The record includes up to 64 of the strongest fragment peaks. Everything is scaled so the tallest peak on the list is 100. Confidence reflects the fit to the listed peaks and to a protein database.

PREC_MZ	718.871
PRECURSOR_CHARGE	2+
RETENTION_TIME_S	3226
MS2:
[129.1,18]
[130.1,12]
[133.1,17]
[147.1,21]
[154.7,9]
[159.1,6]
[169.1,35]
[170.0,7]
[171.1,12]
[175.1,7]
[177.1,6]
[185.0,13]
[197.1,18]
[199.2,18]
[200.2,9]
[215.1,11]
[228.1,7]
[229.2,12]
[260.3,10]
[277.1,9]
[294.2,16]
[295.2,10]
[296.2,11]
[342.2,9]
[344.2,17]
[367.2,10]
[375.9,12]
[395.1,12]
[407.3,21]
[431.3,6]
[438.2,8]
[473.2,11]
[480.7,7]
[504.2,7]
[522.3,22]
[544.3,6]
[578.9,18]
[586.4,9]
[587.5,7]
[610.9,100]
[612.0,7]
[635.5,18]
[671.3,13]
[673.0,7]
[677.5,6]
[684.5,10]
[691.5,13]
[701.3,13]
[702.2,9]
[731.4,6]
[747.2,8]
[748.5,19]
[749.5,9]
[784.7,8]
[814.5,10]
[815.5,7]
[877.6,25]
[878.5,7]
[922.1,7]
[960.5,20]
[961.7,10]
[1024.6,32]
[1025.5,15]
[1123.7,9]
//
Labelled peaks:
147.1  y1
294.2  y2
407.3  y3
522.3  y4
635.5  y5
748.5  y6
877.6  y7
1024.6  y8
1123.7  y9
610.9  y10²⁺
129.1  y1-H2O
731.4  y6-NH3
296.2  b3-H2O
395.1  b4-H2O
671.3  b6-H2O
749.5  y6 M+1
878.5  y7 M+1
1025.5  y8 M+1
Possible identities: {"ESPVM(ox)ELIDLFK": "99%"}
PTMs: oxidation on M5
Molecular formula: C65H105N13O21S
Calculated monoisotopic mass: 1435.7269 Da
Backbone bonds with an ion: 10 of 11
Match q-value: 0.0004
Source protein: Nucleotide sugar dehydrogenase (Ccel_2929, B8I8C3)
Location: 329-340
Observed mass: 1435.727 Da
Stretches of unproven order: E1-S2

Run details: Sample conditions: organism: Ruminiclostridium cellulolyticum + Desulfovibrio vulgaris + Methanospirillum hungatei + Methanosaeta concilii; strain: H10 + Hildenborough + JF-1 + GP6; material: cells (quad-culture cell pellet); medium: modified VM medium with 10 g/L cellulose. Protease: trypsin. Fragmentation was carried out by HCD, with LTQ Orbitrap Elite as the instrument. Fragment masses are of low resolution, good to about 0.5 m/z.